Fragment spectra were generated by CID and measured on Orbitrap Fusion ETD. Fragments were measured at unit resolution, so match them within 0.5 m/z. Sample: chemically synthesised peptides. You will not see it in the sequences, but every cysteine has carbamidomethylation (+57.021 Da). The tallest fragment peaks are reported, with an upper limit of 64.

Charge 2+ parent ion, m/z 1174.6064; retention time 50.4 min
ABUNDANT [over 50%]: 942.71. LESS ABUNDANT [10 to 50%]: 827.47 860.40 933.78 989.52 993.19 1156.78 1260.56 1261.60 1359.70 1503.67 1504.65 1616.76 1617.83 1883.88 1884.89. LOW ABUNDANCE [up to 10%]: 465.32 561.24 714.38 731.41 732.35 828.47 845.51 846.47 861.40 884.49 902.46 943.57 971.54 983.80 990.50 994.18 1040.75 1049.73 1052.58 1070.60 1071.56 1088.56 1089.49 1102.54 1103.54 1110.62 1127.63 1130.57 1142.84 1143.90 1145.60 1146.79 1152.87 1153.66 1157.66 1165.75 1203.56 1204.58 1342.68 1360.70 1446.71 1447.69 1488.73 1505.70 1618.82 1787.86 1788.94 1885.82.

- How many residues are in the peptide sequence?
  22 residues.

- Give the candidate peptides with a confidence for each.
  {"SYLTPGLIGSVGTLEEGIQEER": 0.99}

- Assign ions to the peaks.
  b_4 (465.32), y_4 (561.24), y_6 (731.41), b_7 (732.35), b_8-H2O (827.47), b_8 (845.51), b_8 M+1 (846.47), y_7 (860.40), y_7 M+1 (861.40), b_9-H2O (884.49), b_9 (902.46), y_18²⁺ (942.71), b_10-H2O (971.54), b_10 or y_8 (989.52), y_19²⁺ (993.19), y_20²⁺ (1049.73), b_11-H2O (1070.60), b_11-H2O M+1 (1071.56), b_11 (1088.56), b_11 M+1 (1089.49), y_9 (1102.54), y_9 M+1 (1103.54), b_12-H2O (1127.63), b_12 (1145.60), parent-H2O²⁺ (1165.75), y_10 (1203.56), y_10 M+1 (1204.58), y_11 (1260.56), y_11 M+1 (1261.60), y_12 or b_14 (1359.70), y_13 (1446.71), y_13 M+1 (1447.69), b_15 (1488.73), y_14 (1503.67), y_14 M+1 (1504.65), y_15 (1616.76), b_18 (1787.86), b_18 M+1 (1788.94), y_18 (1883.88), y_18 M+1 (1884.89)

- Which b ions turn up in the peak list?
  b4, b7, b8, b9, b11, b12, b15 and b18.